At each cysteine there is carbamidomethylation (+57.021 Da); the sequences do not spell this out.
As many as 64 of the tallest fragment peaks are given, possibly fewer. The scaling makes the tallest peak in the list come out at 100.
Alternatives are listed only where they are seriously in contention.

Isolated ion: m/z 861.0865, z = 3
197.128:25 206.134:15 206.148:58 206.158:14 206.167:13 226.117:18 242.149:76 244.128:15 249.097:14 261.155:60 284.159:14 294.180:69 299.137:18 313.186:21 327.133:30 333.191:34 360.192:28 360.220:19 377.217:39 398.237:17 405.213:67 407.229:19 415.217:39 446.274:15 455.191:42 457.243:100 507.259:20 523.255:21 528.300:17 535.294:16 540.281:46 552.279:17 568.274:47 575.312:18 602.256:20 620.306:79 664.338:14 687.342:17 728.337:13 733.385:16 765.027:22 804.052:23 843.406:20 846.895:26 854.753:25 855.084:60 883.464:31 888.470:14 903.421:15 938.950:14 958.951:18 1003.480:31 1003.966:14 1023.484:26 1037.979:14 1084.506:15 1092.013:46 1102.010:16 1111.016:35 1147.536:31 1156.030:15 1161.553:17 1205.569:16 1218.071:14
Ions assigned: 261.155 y2 +NK; 360.220 y3 +V; 575.312 y5 +SQ; 888.470 y8 +IAE; 1003.480 y9 +D; 958.951 y17^2; 1023.484 y18^2 +E; 1092.013 y19^2 +H; 728.337 y19^3; 1156.030 y20^2 +Q; 1205.569 y21^2 +V; 804.052 y21^3; 1003.966 b17^2; 1218.071 b21^2; 244.128 y2-NH3; 687.342 y6-NH3; 1147.536 y20-NH3^2; 855.084 precursor-H2O^3
First choice: K[+43.0058]VQHELDEAEERADIAESQVNK - outside chance

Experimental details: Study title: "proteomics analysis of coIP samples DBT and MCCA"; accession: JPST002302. The sample comes from Mus musculus. Heart lysates in RIPA buffer immunoprecipitated with anti-DBT, anti-MCCA or IgG on protein G beads; tryptic peptides analysed label-free by nanoLC C18 on Q Exactive HF, positive ESI, data-dependent acquisition. The sample: genotype: wild type; treatment: anti-MCCA antibody pull-down. Digestion enzyme: trypsin. Spectra were acquired by HCD fragmentation.